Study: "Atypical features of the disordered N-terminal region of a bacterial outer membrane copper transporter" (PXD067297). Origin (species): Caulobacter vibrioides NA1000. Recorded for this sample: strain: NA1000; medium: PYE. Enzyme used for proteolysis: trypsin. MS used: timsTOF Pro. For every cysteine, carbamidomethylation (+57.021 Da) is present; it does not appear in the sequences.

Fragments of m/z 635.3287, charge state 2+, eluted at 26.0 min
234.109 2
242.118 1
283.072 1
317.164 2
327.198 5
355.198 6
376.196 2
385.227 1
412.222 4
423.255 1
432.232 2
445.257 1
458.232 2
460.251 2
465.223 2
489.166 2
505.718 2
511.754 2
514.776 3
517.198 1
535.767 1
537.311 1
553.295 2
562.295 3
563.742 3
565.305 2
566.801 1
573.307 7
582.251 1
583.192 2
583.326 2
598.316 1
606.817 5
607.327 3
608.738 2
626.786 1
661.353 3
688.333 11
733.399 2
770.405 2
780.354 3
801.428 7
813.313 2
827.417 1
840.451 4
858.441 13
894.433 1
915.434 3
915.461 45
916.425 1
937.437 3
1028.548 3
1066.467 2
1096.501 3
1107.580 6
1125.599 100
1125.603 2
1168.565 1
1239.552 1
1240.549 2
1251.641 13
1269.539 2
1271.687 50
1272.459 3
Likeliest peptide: GSPLGGLDQQAAR
Match confidence: 99%
Modified residues: none; Chemical formula: C52H88N18O19; Intensity explained: 32%; Backbone bonds with an ion: 9 of 12; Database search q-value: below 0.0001; Taxon: Caulobacter vibrioides
Fragment annotation: 242.118 = b3+, 355.198 = b4+, 412.222 = b5+, 445.257 = y4+, 458.232 = y9++, 514.776 = y10++, 553.295 = int(PLGGLD), 573.307 = y5+, 598.316 = y12-NH3++, 606.817 = y12++, 688.333 = y6+, 801.428 = y7+, 858.441 = y8+, 915.461 = y9+, 1028.548 = y10+, 1107.580 = y11-H2O+, 1125.603 = y11+